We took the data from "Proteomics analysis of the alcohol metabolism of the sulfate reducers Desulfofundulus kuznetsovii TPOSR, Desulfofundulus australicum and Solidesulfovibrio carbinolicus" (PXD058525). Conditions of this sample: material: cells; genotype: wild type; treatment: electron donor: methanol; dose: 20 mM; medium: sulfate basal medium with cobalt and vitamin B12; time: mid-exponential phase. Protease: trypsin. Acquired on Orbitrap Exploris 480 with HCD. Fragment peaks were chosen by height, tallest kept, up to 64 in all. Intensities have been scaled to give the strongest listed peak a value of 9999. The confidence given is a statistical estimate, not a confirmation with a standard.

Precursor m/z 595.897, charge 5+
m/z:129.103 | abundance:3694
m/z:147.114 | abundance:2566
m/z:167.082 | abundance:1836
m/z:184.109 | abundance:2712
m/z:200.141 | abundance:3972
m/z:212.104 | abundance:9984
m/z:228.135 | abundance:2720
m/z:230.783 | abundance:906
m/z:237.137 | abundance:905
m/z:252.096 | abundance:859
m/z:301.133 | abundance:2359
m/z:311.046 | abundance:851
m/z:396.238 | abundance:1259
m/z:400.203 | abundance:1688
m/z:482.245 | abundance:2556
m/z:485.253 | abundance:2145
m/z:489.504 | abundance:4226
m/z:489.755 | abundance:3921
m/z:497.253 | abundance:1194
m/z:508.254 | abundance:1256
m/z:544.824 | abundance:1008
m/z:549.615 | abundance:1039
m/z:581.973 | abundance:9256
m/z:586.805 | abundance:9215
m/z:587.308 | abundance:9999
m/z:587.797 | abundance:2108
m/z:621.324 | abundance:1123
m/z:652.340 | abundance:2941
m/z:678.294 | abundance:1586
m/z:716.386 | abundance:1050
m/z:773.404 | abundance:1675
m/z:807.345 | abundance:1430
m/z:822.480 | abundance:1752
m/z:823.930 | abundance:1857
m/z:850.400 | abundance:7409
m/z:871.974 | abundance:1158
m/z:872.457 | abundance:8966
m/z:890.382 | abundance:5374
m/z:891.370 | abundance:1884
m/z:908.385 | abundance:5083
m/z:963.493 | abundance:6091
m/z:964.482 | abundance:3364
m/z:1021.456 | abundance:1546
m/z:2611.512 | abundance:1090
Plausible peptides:
1. YHVYDETIPNPTDEN(deam)VHKGVEVYKK: 85%
Molecular formula: C134H199N33O44; Calculated mass: 2974.4349 Da; Intensity explained: 37%; Bond coverage: 12 of 24; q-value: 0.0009; Measured neutral mass: 2974.449 Da; Residues whose order the peaks leave open: Y1-H2, Y4-D5, P9-N10, D13-N15, V16-K18, G19-K24
Peaks accounted for: 147.11 [y1], 822.48 [y7], 396.24 [y10 3+], 773.40 [y13 2+], 823.93 [y14 2+], 872.46 [y15 2+], 581.97 [y15 3+], 652.34 [y17 3+], 301.13 [b2], 400.20 [b3], 678.29 [b5], 807.35 [b6], 908.39 [b7], 129.10 [y1-H2O], 890.38 [b7-H2O]